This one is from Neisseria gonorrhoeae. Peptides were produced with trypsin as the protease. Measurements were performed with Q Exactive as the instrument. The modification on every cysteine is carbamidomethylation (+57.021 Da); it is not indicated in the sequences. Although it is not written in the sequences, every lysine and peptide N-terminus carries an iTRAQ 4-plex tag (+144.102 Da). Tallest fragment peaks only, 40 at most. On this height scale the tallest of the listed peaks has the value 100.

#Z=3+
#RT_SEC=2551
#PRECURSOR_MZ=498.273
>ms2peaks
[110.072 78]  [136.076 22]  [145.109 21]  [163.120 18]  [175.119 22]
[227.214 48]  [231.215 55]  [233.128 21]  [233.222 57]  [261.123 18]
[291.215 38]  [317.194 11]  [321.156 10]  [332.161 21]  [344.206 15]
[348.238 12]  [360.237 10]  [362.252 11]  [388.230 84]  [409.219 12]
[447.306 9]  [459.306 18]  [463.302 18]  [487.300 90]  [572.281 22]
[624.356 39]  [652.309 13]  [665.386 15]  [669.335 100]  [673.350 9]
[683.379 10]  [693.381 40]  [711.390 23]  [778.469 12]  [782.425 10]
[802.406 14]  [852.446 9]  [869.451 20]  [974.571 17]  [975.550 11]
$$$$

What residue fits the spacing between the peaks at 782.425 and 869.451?
For a gap of 87.026, the match is serine (S), with residue mass 87.032.

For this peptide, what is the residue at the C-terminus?
The residue is arginine (R).

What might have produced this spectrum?
ATAVHSIPYAYR, probability 99%

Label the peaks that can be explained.
y5 (669.335) | b4 (487.300) | b3 (388.230) | imm. H (110.072) | b6-H2O (693.381) | b5 (624.356) | b6 (711.390) | y4 (572.281) | y1 (175.119) | imm. Y (136.076) | tag ion (145.109) | internal-PY-CO (233.128) | internal-PYA (332.161) | y7 (869.451) | internal-PY (261.123) | a4 (459.306) | y5-NH3 (652.309) | y3 (409.219) | b2 (317.194) | a3 (360.237) | y2-NH3 (321.156) | y6 (782.425)